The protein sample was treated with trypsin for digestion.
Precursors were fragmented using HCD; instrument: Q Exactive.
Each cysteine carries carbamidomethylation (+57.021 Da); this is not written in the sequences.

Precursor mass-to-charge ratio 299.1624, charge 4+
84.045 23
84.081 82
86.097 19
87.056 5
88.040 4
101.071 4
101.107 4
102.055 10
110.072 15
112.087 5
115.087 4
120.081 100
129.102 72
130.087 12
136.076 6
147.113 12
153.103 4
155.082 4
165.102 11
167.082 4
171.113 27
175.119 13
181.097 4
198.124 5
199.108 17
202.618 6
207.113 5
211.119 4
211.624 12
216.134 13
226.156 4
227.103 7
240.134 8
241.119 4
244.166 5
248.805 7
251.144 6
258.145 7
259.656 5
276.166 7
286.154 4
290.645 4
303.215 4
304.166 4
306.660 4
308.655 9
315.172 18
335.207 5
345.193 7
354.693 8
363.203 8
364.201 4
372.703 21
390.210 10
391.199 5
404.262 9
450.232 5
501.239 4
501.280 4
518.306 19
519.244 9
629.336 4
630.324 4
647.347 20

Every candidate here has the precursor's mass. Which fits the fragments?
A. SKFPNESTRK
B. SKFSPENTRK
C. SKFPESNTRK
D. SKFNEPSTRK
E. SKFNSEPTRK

Answer: B, SKFSPENTRK.

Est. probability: 0.99
Peak labels: 84.045 is imm(E-H2O); 84.081 is imm(K-NH3); 87.056 is imm(N); 101.107 is imm(K); 102.055 is imm(E); 112.087 is imm(R-NH3); 120.081 is imm(F); 129.102 is y1-H2O; 130.087 is y1-NH3; 147.113 is y1; 198.124 is b2-H2O; 199.108 is b2-NH3; 216.134 is b2; 227.103 is internal PE; 248.805 is y6+++; 251.144 is y4-NH3++; 259.656 is y4++; 303.215 is y2; 315.172 is y5-H2O++; 335.207 is a3; 345.193 is b3-H2O; 363.203 is b3; 372.703 is y6++; 404.262 is y3; 450.232 is b4; 501.239 is internal ENTR; 501.280 is y4-NH3; 518.306 is y4; 629.336 is y5-H2O; 630.324 is y5-NH3; 647.347 is y5